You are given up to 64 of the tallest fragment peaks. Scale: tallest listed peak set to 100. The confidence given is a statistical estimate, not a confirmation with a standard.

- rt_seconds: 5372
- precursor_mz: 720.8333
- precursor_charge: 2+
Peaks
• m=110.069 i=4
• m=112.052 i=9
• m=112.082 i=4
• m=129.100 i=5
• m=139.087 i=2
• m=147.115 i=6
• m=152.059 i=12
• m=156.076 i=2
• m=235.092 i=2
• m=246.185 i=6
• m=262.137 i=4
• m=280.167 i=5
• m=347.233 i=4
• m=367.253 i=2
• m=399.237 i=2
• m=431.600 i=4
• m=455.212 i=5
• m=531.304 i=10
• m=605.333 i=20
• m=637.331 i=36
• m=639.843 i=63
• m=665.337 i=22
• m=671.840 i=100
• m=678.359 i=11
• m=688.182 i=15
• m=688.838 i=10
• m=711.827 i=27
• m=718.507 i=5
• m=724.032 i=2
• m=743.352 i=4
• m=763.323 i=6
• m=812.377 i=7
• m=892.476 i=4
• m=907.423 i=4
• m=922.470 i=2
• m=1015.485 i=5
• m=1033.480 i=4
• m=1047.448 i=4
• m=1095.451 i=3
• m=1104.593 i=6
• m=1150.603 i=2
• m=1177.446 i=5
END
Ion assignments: 147.115: y1 +K | 246.185: y2 +V | 347.233: y3 +T | 678.359: y6 +M(ox)PS | 907.423: y8 +ND | 637.331: y11++ +PLR | 763.323: b6 | 280.167: b3-H3PO4 | 665.337: b6-H3PO4 | 812.377: b7-H3PO4 | 671.840: precursor-H3PO4++ | 688.838: precursor-CH4SO++ | 711.827: precursor-H2O++
ID: S(ph)PLRNDM(ox)PSTVK (0.99)
Modifications: phosphorylation on S1 and oxidation on M7 | Elemental formula: C56H98N17O23PS | Calculated monoisotopic mass: 1439.6480 Da | Mass error: +2.8 ppm | Share of listed intensity explained: 54% | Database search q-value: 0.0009 | Precursor neutral mass: 1439.652 Da | Order not shown by the fragments: P2-R4, N5-D6, M7-S9

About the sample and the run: This sample is of Arabidopsis thaliana origin. Proteins were subjected to digestion with trypsin. Analysis was carried out on TripleTOF 5600.